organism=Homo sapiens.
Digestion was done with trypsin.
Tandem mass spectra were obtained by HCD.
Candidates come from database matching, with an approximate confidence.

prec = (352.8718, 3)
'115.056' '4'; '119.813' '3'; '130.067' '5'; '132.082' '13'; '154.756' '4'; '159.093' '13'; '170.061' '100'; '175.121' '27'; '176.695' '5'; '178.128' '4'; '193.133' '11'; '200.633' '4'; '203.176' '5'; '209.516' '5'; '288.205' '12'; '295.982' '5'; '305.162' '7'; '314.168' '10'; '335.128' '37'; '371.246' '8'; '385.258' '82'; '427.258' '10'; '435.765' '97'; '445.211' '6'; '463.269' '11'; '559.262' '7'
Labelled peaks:
159.09 → immonium W
175.12 → y1
193.13 → y3++
288.21 → y2
371.25 → y6++
385.26 → y3
435.77 → y7++
559.26 → b4
Candidates:
1) WERSIPLR, probability 99%
Modifications: none
Elemental formula: C48H77N15O12
Monoisotopic mass: 1055.5876 Da
Precursor error: +5.6 ppm
Share of listed intensity explained: 52%
Cleavages seen: 6 of 7
From protein: WD repeat-containing protein 54 (WDR54, Q9H977)
Residues: 4-11
Taxon: Homo sapiens
Measured neutral mass: 1055.594 Da